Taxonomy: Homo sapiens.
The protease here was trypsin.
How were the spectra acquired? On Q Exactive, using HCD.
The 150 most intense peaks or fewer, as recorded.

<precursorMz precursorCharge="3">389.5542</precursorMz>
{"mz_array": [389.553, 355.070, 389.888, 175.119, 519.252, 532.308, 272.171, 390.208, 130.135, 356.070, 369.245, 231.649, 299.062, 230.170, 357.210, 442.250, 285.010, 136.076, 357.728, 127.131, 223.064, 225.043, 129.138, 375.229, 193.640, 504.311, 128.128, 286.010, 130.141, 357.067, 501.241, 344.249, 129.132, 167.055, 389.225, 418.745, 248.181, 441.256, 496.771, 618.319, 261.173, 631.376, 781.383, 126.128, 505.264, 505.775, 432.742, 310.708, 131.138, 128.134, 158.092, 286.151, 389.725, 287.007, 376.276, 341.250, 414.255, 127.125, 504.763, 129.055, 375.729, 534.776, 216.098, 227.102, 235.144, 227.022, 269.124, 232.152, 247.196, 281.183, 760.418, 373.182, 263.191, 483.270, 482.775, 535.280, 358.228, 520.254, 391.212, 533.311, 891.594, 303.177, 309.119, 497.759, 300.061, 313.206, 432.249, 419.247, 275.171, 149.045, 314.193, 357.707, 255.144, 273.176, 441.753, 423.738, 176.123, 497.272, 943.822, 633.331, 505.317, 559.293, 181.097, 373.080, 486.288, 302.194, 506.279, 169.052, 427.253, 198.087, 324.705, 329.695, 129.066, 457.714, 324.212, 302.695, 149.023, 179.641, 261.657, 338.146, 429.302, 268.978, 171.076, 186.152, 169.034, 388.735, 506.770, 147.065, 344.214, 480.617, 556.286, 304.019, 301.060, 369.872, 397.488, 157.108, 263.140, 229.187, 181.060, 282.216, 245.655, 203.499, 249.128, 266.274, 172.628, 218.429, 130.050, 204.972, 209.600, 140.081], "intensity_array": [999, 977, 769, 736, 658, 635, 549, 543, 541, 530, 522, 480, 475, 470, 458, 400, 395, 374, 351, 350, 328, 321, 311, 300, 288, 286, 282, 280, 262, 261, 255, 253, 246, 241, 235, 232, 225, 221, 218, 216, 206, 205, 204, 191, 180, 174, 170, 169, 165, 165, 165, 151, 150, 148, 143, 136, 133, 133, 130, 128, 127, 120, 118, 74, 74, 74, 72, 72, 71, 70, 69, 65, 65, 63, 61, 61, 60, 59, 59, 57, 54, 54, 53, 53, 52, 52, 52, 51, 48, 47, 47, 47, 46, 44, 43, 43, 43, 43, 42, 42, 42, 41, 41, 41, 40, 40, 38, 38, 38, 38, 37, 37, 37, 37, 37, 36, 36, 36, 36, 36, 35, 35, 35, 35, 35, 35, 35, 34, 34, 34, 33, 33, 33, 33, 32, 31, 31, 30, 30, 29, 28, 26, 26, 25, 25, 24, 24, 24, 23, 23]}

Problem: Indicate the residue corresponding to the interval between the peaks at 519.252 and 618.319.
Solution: The distance between the peaks is 99.067, which fits the residue mass of valine (V), 99.068.

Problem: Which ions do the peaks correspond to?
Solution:
* 175.119 = y1 +R
* 303.177 = y2 +Q
* 519.252 = y4 +ES
* 618.319 = y5 +V
* 781.383 = y6 +Y
* 193.640 = b1++ +(+229.16)-R
* 275.171 = b2++ +Y
* 324.705 = b3++ +V
* 432.742 = b5++ +ES
* 496.771 = b6++ +Q
* 157.108 = y1-H2O
* 158.092 = y1-NH3
* 286.151 = y2-NH3
* 373.182 = y3-NH3
* 501.241 = y4-H2O
* 532.308 = b2-NH3
* 631.376 = b3-NH3
* 760.418 = b4-NH3
* 423.738 = b5-H2O++
* 389.553 = parent+++
* 136.076 = imm Y
* 230.170 = tag ion
* 126.128 = reporter
* 127.125 = reporter
* 127.131 = reporter
* 128.128 = reporter
* 128.134 = reporter
* 129.132 = reporter
* 129.138 = reporter
* 130.135 = reporter
* 130.141 = reporter
* 131.138 = reporter
* 176.123 = y1 M+1
* 389.888 = parent+++ M+1
* 497.272 = b6++ M+1
* 520.254 = y4 M+1
* 533.311 = b2-NH3 M+1

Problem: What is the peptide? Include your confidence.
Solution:
1. (+229.16)-RYVESQR, 95%

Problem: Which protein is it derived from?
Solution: Flavin-containing monooxygenase 5 (FMO5, P49326), residues 419 to 425.